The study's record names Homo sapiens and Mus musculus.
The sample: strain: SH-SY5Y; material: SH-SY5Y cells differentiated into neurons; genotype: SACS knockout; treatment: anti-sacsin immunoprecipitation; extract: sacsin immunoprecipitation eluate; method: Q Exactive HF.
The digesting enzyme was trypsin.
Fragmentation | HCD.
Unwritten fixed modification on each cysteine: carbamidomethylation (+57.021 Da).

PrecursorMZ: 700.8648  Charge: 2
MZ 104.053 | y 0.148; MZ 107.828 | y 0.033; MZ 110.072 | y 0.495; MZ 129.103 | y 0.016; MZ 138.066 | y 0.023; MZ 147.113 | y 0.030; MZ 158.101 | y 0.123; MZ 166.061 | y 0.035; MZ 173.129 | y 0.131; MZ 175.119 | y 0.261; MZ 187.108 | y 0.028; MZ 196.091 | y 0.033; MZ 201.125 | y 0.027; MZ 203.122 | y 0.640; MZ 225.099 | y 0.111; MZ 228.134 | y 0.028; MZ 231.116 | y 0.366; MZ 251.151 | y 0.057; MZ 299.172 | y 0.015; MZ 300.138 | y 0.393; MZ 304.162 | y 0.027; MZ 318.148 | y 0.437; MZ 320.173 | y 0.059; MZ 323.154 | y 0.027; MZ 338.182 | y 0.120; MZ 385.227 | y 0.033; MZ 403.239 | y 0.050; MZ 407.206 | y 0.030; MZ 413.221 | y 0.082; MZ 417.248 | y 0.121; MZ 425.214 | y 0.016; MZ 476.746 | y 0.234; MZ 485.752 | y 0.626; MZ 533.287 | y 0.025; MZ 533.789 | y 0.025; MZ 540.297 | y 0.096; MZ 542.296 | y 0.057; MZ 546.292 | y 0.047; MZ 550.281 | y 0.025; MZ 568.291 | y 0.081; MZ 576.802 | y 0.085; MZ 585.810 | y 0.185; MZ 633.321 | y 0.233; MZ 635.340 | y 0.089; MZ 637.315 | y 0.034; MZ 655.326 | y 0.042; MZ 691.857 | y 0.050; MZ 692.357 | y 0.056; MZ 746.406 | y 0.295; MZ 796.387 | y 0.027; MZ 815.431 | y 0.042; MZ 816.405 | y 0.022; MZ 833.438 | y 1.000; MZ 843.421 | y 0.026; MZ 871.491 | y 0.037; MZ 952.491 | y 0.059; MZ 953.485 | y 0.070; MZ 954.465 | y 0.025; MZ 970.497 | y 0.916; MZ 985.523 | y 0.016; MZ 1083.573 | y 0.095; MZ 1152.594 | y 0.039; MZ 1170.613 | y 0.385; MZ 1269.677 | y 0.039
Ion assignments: y1 = 175.119; y2 = 304.162; y3 = 417.248; y4 = 546.292; y5 = 633.321; y6 = 746.406; y7 = 833.438; y8 = 970.497; y8^2+ = 485.752; y9 = 1083.573; y9^2+ = 542.296; y10 = 1170.613; y10^2+ = 585.810; y11 = 1269.677; y11^2+ = 635.340; b2 = 231.116; b3 = 318.148; b5 = 568.291; b6 = 655.326; y7-H2O = 815.431; y7-NH3 = 816.405; y8-H2O = 952.491; y8-H2O^2+ = 476.746; y9-H2O^2+ = 533.287; y10-H2O = 1152.594; y10-H2O^2+ = 576.802; b3-H2O = 300.138; b4-H2O = 413.221; b5-H2O = 550.281; b6-H2O = 637.315; a2 = 203.122; a5 = 540.297; precursor-H2O^2+ = 691.857; precursor-NH3^2+ = 692.357; int SI-CO = 173.129; int VS = 187.108; int SI = 201.125; int HS = 225.099; int IH = 251.151; int SIH-H2O = 320.173; int SIH = 338.182; int SIHS = 425.214; immonium M = 104.053; immonium H = 110.072; y9-H2O^2+ isotope = 533.789
ID: MVSIHSLSELER (0.99)
Elemental formula: C59H101N17O20S
Error: +1.5 ppm
Explained intensity: 93%
Bond coverage: 11 of 11
Observed mass: 1399.715 Da